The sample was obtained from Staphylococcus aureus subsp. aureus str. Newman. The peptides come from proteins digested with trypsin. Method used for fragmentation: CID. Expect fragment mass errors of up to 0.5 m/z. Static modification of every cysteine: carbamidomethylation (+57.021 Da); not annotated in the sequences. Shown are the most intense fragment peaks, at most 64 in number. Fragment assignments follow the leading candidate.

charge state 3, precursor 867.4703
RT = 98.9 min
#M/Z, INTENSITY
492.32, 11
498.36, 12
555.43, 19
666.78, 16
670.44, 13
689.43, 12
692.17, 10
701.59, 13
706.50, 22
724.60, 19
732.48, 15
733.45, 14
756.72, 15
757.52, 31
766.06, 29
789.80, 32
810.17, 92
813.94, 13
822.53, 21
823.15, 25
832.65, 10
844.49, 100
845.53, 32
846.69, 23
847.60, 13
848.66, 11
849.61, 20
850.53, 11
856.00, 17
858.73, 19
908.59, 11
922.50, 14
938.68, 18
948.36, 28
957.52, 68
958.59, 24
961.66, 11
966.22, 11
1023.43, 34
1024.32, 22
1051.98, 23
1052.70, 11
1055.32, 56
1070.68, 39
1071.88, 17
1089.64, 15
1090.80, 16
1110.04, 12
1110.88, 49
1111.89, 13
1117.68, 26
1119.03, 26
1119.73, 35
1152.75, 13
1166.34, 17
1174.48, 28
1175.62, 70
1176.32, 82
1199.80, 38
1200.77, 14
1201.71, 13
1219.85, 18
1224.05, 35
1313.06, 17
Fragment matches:
498.36	y4
555.43	y5
670.44	y6
757.52	y7
844.49	y8
957.52	y9
1070.68	y10
1199.80	y11
789.80	y14^2
948.36	y17^2
1055.32	y19^2
1119.03	y20^2
1175.62	y21^2
492.32	b4
706.50	b6
908.59	b8
1152.75	b10
701.59	b12^2
766.06	b13^2
822.53	b14^2
922.50	b16^2
966.22	b17^2
1051.98	b19^2
1117.68	b20^2
1174.48	b21^2
1224.05	b22^2
689.43	b6-NH3
1023.43	b9 or b18^2
845.53	y8 isotope
958.59	y9 isotope
1200.77	y11 isotope
Putative IDs:
1) NK(+8)LQTLSDDEK(+8)LELLSSDGMLVK(+8) (secure, 99%)
Chemical formula: C92[13C]18H190N22[15N]6O40S
Calculated mass: 2599.3841 Da
Mass error: +1.9 ppm
Bonds covered: 18 of 22
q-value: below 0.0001
Protein's organism: Staphylococcus aureus
Stretches of unproven order: N1-K2, T5-L6, S7-D8, K11-L12